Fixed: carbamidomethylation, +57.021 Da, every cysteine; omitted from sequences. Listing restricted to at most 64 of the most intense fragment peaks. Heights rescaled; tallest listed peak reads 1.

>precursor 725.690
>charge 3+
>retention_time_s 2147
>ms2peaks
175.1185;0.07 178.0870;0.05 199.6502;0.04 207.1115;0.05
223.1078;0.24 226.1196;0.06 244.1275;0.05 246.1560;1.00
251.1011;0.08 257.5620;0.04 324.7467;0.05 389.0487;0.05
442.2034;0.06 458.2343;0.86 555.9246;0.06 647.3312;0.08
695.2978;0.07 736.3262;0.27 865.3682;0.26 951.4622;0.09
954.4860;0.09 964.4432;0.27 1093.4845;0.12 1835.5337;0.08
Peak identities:
y1 175.1185
y2 246.1560
y4 458.2343
y6 736.3262
y7 865.3682
y8 964.4432
y9 1093.4845
b2 251.1011
b8 954.4860
b11-NH3++ 647.3312
a2 223.1078
int. DK 244.1275
Shortlist:
* YSFDKTLVKEVEYDPDAR, probability 99%
Modified residues: none
Elemental formula: C98H147N23O33
Calculated mass: 2174.0532 Da
Matched intensity: 83%
Bond coverage: 9 of 17
Source protein: Tumor-associated calcium signal transducer 2 (TACD2, B5XFC3)
Protein positions: 172-189
Stretches of unproven order: Y1-S2, F3-V8, Y13-D14, P15-D16

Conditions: Taxonomy: Salmo salar. The protease used was trypsin. Which instrument and fragmentation? Q Exactive and HCD.